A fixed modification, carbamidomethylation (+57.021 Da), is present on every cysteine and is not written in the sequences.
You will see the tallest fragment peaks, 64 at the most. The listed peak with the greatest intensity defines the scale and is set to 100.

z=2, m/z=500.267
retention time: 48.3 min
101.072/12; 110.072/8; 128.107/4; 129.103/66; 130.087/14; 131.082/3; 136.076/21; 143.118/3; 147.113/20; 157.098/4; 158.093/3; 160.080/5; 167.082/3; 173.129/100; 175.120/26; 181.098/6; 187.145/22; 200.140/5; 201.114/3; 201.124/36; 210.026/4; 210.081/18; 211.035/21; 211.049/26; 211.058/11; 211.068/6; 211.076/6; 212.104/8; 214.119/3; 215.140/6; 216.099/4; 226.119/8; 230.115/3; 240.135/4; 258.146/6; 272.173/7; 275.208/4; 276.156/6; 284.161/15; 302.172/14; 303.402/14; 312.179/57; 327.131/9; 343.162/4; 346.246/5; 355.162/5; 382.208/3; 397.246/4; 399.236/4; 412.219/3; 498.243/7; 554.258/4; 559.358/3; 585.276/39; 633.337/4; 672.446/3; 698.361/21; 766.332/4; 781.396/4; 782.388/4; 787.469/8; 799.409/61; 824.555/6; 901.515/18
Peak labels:
mz,ion
175.120,y1
312.179,y2
498.243,y4
585.276,y5
698.361,y6
799.409,y7
201.124,b2
302.172,b3
158.093,y1-NH3
781.396,y7-H2O
782.388,y7-NH3
284.161,b3-H2O
397.246,b4-H2O
173.129,a2
187.145,int TL-CO
215.140,int TL
110.072,Imm-H
First choice: TVTLSADHR
Reliability: 0.99
Molecular formula: C41H70N14O15
Matched intensity: 51%
Bonds covered: 6 of 8
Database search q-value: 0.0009
Neutral mass: 998.519 Da
Peptide ends: one end was not made by the enzyme
Order not fixed by the main ion series: T1-V2, A6-D7

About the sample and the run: The sample was prepared from Drosophila melanogaster. The enzyme used for digestion was trypsin. The peptide ions were fragmented by HCD.